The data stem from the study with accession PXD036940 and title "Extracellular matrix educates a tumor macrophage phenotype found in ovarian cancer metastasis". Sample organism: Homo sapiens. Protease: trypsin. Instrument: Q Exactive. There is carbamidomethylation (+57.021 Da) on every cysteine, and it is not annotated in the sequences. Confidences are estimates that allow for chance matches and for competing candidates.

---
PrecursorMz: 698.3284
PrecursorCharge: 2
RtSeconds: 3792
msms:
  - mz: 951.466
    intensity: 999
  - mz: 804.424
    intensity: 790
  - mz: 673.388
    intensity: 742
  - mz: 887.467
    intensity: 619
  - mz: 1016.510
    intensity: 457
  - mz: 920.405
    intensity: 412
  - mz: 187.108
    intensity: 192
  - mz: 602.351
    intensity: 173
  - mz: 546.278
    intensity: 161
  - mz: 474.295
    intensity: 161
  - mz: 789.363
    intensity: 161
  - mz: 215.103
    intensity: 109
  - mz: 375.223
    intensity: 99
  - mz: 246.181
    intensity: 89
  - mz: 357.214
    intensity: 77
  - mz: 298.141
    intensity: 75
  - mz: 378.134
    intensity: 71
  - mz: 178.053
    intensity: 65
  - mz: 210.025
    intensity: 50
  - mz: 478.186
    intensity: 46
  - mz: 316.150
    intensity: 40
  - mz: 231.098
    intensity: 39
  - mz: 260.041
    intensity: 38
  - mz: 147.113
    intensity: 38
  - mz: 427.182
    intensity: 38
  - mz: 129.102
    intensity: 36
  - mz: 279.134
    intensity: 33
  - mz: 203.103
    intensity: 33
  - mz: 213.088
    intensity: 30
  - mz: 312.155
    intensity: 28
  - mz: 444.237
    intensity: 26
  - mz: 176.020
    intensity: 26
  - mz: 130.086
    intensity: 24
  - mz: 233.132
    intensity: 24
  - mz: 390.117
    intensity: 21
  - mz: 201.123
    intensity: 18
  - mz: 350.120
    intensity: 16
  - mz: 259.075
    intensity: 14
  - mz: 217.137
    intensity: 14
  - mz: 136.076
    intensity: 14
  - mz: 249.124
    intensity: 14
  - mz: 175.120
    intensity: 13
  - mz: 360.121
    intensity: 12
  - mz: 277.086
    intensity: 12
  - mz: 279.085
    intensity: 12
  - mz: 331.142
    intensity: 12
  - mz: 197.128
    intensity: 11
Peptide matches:
#1 DVTEM(+15.99)MAQVEVK: 98%
Modifications: oxidation on M5; Bond coverage: 10 of 11
Peak annotations: 129.102 [y1-H2O] | 130.086 [y1-NH3] | 147.113 [y1] | 187.108 [a2] | 201.123 [internal-VT] | 203.103 [internal-TE-CO] | 213.088 [internal-TE-H2O] | 215.103 [b2] | 231.098 [internal-TE] | 246.181 [y2] | 259.075 [internal-EM(+15.99)-H2O] | 277.086 [internal-EM(+15.99)] | 279.085 [internal-M(+15.99)M] | 298.141 [b3-H2O] | 316.150 [b3] | 331.142 [internal-MAQ] | 350.120 [internal-M(+15.99)MA] | 357.214 [y3-H2O] | 360.121 [internal-TEM(+15.99)-H2O] | 375.223 [y3] | 378.134 [internal-TEM(+15.99)] | 427.182 [b4-H2O] | 474.295 [y4] | 602.351 [y5] | 673.388 [y6] | 804.424 [y7] | 887.467 [y8-CH4SO] | 951.466 [y8] | 1016.510 [y9-CH4SO]